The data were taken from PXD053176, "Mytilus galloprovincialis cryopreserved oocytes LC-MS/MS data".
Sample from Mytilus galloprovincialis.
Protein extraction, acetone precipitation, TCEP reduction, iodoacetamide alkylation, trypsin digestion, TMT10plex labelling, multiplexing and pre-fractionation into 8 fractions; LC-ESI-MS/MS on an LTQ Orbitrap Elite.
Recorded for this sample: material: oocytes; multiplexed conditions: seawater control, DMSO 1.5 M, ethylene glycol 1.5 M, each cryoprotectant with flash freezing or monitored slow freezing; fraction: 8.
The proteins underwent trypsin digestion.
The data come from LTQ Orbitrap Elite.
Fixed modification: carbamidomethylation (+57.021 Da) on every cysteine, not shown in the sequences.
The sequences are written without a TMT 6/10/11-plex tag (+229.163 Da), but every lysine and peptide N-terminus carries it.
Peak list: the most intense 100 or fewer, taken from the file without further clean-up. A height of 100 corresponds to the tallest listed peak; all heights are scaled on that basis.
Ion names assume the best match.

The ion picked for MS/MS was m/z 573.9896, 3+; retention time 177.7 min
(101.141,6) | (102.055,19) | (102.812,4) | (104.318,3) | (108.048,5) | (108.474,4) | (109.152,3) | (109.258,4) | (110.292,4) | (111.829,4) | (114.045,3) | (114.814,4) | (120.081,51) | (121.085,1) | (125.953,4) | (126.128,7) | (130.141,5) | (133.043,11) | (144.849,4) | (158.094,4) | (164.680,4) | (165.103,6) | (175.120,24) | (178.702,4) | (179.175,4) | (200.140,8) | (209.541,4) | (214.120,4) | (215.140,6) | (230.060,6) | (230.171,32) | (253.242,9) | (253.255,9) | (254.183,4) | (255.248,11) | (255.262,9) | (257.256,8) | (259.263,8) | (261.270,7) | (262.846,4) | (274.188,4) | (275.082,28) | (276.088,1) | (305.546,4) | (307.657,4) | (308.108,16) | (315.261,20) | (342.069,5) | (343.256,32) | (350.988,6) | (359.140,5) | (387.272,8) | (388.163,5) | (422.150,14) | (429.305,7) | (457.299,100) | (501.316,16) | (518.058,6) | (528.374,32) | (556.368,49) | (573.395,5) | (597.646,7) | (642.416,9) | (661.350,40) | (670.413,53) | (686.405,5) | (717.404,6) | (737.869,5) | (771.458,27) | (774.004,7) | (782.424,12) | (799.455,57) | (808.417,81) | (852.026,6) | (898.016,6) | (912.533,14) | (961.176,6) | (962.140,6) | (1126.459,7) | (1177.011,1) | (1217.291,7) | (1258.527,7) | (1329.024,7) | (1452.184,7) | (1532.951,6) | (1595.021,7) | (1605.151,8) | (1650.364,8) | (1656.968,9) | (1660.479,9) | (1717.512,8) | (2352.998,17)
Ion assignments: y1 +R (175.12) | y2 +V (274.19) | y3 +L (387.27) | y4 +N (501.32) | y5 +C (661.35) | y6 +F (808.42) | b1 +I (343.26) | b2 +N (457.30) | b3 +V (556.37) | b4 +N (670.41) | b5 +E (799.46) | b6 +I (912.53) | y1-NH3 (158.09) | b5-NH3 (782.42) | a1 (315.26) | a2 (429.31) | a3 (528.37) | a4 (642.42) | a5 (771.46) | internal-NV (214.12) | internal-CN (275.08) | internal-FC (308.11) | internal-CNL (388.16) | internal-FCN (422.15) | imm E (102.06) | imm F (120.08) | imm C(cam) (133.04) | intact tag (230.17) | reporter ion (126.13) | reporter ion (130.14) | imm F 13C (121.09) | internal-CN 13C (276.09)
Potential peptides:
  INVNEIFCNLVR: 99%
PTMs: only the fixed ones
Calculated monoisotopic mass: 1718.9341 Da
Matched intensity: 69%
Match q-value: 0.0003
Species: Mytilus galloprovincialis
Precursor neutral mass: 1718.947 Da
Residues the ladder does not order: none